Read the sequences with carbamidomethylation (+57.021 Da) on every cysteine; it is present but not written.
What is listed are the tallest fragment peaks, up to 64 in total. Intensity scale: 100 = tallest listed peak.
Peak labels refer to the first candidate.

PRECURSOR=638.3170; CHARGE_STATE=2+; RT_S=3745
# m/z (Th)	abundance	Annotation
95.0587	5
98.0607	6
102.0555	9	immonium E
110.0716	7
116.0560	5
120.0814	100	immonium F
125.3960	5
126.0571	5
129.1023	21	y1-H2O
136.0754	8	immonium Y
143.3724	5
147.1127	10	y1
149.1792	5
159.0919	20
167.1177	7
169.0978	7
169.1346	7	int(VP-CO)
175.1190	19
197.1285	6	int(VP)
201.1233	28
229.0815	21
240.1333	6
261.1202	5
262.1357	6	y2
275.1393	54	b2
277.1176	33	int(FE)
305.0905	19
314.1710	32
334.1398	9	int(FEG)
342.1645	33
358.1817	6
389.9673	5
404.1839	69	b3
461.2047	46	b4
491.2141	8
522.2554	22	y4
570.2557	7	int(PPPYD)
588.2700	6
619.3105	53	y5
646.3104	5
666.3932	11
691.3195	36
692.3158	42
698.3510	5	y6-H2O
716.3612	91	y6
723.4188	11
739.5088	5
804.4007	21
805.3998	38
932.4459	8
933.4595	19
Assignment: [+27.9949]-VFEGVPPPYDK [90%]
Theoretical neutral mass: 1274.6183 Da; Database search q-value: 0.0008; Protein: 60S ribosomal protein L16 (SMACR_03924, A0A8S9A469); Location: 106-116; Species: Sordaria macrospora; Measured neutral mass: 1274.619 Da

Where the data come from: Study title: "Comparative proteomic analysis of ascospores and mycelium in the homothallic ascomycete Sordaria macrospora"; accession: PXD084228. organism=Sordaria macrospora. Sample conditions: genotype: wild type; medium: SWG medium. Digestion enzyme: trypsin. Which instrument and fragmentation? Q Exactive HF and HCD.